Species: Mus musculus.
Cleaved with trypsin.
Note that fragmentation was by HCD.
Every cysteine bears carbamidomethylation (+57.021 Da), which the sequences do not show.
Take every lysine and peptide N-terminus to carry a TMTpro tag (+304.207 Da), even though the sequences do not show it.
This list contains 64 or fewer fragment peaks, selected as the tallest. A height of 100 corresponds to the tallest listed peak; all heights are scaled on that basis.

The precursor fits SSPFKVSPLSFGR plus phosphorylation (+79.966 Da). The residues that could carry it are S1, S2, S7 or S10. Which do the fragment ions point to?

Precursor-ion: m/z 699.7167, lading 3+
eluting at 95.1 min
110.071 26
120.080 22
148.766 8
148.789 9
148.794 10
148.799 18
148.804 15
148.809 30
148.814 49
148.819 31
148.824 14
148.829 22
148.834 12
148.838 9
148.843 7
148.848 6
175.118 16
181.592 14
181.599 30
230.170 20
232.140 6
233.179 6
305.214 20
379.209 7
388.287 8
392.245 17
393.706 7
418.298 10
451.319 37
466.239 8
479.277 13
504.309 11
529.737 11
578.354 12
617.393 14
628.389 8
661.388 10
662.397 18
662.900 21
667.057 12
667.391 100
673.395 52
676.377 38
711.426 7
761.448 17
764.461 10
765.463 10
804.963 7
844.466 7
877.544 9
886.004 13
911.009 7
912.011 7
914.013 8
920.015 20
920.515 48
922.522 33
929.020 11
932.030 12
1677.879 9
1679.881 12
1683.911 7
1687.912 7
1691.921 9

y4 at 466.239 and y6 at 676.377 will fit S7 but will not fit S10. b2 at 479.277 and b5^2 at 578.354 will fit S7 but will not fit S2. The ions b1 at 392.245, b2 at 479.277 and b5^2 at 578.354 fit S7 and not S1. site: S7 | peptide: SSPFKVS[+79.9663]PLSFGR.

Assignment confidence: 99%
Assignments: 120.080 = immonium F; 175.118 = y1; 181.592 = y3-17^2; 232.140 = y2; 305.214 = cleaved tag; 379.209 = y3; 392.245 = b1; 466.239 = y4; 479.277 = b2; 578.354 = b5^2; 662.397 = b7-98^2; 662.900 = b7-98^2+i; 667.057 = p-98^3; 676.377 = y6; 844.466 = y8-98